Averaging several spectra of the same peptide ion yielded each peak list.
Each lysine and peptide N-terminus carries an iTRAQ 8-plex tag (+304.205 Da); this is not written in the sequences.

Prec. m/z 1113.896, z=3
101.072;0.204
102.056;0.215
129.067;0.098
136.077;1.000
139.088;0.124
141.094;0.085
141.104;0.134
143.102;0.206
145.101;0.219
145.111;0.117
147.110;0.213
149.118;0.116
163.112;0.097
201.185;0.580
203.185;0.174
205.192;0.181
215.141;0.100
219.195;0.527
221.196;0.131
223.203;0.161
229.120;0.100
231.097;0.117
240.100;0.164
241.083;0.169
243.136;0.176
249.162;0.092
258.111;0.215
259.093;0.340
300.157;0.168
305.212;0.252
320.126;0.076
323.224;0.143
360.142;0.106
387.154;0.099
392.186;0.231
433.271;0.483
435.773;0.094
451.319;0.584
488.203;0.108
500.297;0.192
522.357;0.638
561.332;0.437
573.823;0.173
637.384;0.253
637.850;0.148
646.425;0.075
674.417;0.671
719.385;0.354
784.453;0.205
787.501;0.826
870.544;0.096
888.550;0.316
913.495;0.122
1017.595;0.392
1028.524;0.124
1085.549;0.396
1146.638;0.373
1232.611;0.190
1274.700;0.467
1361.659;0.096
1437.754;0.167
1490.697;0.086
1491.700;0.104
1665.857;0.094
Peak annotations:
136.08 → imm Y
787.50 → b4
674.42 → b3
522.36 → y2
451.32 → y1
433.27 → b1
1274.70 → b8
561.33 → b2
1085.55 → y7
1017.60 → b6
1146.64 → b7
259.09 → int(EE)
888.55 → b5
637.38 → y3
305.21 → tag ion
392.19 → int(YLD)
258.11 → int(EQ)
102.06 → imm E
784.45 → y4
101.07 → imm Q
1232.61 → y8
243.14 → int(LE)
241.08 → int(EE-H2O)
300.16 → int(LDA)
1437.75 → b9
240.10 → int(EQ-H2O)
1028.52 → y6
913.50 → y5
231.10 → int(TE)
488.20 → int(TEEQ)
360.14 → int(TEE)
1491.70 → y10 13C
215.14 → int(LT)
229.12 → int(LD)
387.15 → int(EEQ)
870.54 → b5-H2O
1361.66 → y9
1665.86 → b11
1490.70 → y10
320.13 → int(FGD)
646.43 → a3
Sequence: QQILTEEQYLDALEEFGDEFDAK, 99%
Theoretical neutral mass: 3338.6656 Da | Matched intensity: 72% | Bond coverage: 20 of 22 | Taxon: Escherichia coli | Residues whose order the peaks leave open: L10-D11, A12-L13

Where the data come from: The sample was obtained from Escherichia coli. Precursors were fragmented using HCD.